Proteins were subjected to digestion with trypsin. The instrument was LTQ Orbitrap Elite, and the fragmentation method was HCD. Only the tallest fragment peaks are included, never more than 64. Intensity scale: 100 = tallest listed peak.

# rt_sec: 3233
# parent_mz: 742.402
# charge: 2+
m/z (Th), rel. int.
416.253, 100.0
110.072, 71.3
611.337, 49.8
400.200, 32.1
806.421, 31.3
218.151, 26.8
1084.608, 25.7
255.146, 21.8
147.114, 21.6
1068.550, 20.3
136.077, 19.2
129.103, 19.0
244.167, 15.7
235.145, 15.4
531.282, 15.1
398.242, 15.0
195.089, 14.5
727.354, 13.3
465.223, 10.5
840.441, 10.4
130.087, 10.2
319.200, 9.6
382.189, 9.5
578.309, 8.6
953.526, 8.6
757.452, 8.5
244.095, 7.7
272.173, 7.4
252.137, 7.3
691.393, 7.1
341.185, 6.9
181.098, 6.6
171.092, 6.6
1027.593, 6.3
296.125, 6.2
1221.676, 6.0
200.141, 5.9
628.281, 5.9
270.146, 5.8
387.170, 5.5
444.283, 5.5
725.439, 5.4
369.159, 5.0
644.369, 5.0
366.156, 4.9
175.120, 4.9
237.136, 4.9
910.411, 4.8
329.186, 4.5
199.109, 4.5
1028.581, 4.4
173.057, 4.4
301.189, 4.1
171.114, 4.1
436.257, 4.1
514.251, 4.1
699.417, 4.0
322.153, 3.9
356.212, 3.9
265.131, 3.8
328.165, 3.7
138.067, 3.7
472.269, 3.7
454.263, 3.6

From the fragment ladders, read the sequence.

Precursor (2+) at m/z 742.402: neutral mass 1482.789 Da.

y series read C-terminus first; origin at water plus a proton (19.018):
y1 147.114: +128.096 = K
y2 218.151: +71.037 = A
y3 319.200: +101.049 = T
y4 416.253: +97.053 = P
y5 531.282: +115.029 = D
y6 644.369: +113.087 = L/I
y7 757.452: +113.083 = L/I
y 1027.593: +270.141 = possibly N + R
y 1084.608: +57.015 = G
y 1221.676: +137.068 = H
Last y ion to MH+: 262.12 = possibly V + Y

For the b series, read from the N-terminus and start from a proton (1.007):
b 400.200: +399.193 = a stretch of undetermined residues
b 727.354: +327.154 = a stretch of undetermined residues
b 840.441: +113.087 = L/I
b 953.526: +113.085 = L/I
b 1068.550: +115.024 = D

Sequence with mass gaps: [gap 262.12]HG[gap 270.141]LLDPTAK. I and L are not distinguished.

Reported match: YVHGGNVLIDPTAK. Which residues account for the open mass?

262.12 Da is YV, whose residues add up to 262.132.
270.141 Da is GNV, whose residues add up to 270.133.
Calculated mass 1482.783 Da; observed 1482.789 Da.

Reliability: very high
Fragment matches:
  416.253 y_4
  110.072 immonium H
  611.337 y_12(2+)
  400.200 b_3
  218.151 y_2
  1084.608 y_11
  147.114 y_1
  1068.550 b_10
  136.077 immonium Y
  129.103 y_1-H2O
  235.145 a_2
  531.282 y_5
  398.242 y_4-H2O
  195.089 internal HG
  727.354 b_7
  840.441 b_8
  130.087 y_1-NH3
  319.200 y_3
  382.189 b_3-H2O
  953.526 b_9
  757.452 y_7
  252.137 internal PTA-H2O
  181.098 internal PT-H2O
  1027.593 y_10
  1221.676 y_12
  200.141 y_2-H2O
  270.146 internal PTA
  644.369 y_6
  366.156 internal HGGN
  237.136 internal VH
  199.109 internal PT
  301.189 y_3-H2O
  171.114 internal PT-CO
  328.165 internal GGNV